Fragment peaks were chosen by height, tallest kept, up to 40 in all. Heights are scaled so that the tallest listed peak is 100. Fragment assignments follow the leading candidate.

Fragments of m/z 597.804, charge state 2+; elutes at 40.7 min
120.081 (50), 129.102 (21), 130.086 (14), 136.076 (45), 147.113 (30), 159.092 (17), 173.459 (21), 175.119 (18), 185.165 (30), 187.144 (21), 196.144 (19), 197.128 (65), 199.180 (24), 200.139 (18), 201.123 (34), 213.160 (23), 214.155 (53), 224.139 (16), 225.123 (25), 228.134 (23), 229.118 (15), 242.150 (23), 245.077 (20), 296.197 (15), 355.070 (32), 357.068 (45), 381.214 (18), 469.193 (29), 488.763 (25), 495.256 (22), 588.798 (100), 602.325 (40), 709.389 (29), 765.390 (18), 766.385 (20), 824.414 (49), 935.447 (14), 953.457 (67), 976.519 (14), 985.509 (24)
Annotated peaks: 588.798 (parent-H2O++), 953.457 (y8), 214.155 (a2), 120.081 (imm F), 824.414 (y7), 201.123 (internal-DI-CO), 147.113 (y1), 469.193 (b4-NH3), 709.389 (y6), 225.123 (b2-NH3), 242.150 (b2), 495.256 (y4), 129.102 (y1-H2O), 245.077 (internal-ED), 381.214 (y3), 224.139 (b2-H2O), 229.118 (internal-DI), 130.086 (y1-NH3), 935.447 (y8-H2O)
Best candidate: QLEDITNSFK
Est. probability: 99%
Modifications: none
Elemental formula: C52H83N13O19
Theoretical neutral mass: 1193.5928 Da
Intensity explained: 53%
Bond coverage: 6 of 9

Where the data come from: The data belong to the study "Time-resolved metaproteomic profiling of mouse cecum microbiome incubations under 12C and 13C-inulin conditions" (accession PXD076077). Digestion: trypsin. The instrument was Orbitrap Fusion, and the fragmentation method was HCD.